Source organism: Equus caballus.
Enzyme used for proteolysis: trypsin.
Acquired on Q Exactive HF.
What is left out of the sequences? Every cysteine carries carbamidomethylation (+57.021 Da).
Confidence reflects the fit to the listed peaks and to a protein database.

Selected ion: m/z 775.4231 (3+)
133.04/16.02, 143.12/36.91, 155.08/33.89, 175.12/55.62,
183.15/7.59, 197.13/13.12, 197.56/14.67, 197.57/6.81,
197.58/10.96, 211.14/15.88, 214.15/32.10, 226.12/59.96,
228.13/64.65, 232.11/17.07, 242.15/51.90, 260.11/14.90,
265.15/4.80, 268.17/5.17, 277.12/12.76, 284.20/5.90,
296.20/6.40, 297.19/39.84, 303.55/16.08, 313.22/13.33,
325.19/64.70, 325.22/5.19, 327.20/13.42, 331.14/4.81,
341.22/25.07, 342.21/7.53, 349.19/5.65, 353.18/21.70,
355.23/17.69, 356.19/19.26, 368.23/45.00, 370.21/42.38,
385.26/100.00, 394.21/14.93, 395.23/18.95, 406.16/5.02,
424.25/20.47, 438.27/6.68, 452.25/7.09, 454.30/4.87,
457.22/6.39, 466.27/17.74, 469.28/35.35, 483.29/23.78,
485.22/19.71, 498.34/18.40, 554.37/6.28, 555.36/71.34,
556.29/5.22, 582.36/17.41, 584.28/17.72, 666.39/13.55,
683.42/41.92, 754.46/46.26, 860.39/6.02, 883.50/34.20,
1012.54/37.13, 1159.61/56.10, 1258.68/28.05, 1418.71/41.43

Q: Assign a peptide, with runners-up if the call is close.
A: {"GAVQLLPGAVCVFEEAQGLPLR": "99%"}

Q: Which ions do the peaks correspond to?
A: y1 at 175.12, y3 at 385.26, y4 at 498.34, y5 at 555.36, y6 at 683.42, y6^2 at 342.21, y7 at 754.46, y8 at 883.50, y9 at 1012.54, y10 at 1159.61, y11 at 1258.68, y12 at 1418.71, b3 at 228.13, b4 at 356.19, b5 at 469.28, b6 at 582.36, y3-NH3 at 368.23, y6-NH3 at 666.39, b5-NH3 at 452.25, a6 at 554.37, internal PG at 155.08, internal LP-CO at 183.15, internal LP at 211.14, internal QL-CO at 214.15, internal PGA at 226.12, internal VC-CO at 232.11, internal QL at 242.15, internal VC at 260.11, internal LPG at 268.17, internal FE at 277.12, internal PGAV at 325.19, internal AVC at 331.14, internal VQL at 341.22, internal QLL at 355.23, internal AQGL at 370.21, internal FEE at 406.16, internal VQLL at 454.30, internal PGAVC at 485.22, internal PGAVCV at 584.28, imm C(cam) at 133.04

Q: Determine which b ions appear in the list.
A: b3, b4, b5 and b6.

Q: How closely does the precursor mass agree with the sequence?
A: Theoretical m/z 775.4192; mass error +5.0 ppm.

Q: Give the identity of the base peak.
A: The annotation at m/z 385.26 is y3, which stands for the last 3 residues (PLR), charge 1+.